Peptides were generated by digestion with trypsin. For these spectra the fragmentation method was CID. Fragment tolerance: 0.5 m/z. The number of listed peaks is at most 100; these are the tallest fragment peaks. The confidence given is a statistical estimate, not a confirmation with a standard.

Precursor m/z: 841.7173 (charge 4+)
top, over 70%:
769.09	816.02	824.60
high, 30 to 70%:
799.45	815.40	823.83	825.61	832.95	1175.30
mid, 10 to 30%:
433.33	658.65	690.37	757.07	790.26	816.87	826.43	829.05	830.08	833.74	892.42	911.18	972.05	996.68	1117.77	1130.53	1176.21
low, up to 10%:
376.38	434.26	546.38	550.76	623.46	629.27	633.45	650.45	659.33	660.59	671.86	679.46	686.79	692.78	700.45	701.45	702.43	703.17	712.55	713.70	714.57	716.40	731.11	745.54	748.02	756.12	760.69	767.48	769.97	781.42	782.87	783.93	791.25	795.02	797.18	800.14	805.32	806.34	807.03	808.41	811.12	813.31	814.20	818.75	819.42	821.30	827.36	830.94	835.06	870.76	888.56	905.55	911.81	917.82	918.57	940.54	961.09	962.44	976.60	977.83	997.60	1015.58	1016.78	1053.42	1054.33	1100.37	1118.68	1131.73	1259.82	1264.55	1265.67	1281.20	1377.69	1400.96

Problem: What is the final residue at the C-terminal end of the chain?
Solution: Lysine, written K.

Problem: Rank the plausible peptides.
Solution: (+229.16)-K(+229.16)YDLESASAILPSSAIEDPDLGSLGK(+229.16) (confidence 0.99)

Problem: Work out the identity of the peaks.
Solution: 433.33: y2+ | 546.38: y3+ | 633.45: y4+ | 690.37: y5+ | 918.57: y7+ | 1015.58: y8+ | 1130.53: y9+ | 769.09: b10++ | 961.09: b14++ | 996.68: b15++ | 1053.42: b16++ | 1117.77: b17++ | 1175.30: b18++ | 1281.20: b20++ | 757.07: y13-H2O++ | 434.26: y2+ iso1

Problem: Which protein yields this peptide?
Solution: Rab11 family-interacting protein 5 (RAB11FIP5, Q9BXF6), residues 202 to 227.

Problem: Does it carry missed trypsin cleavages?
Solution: 1; cleavage was missed after K1.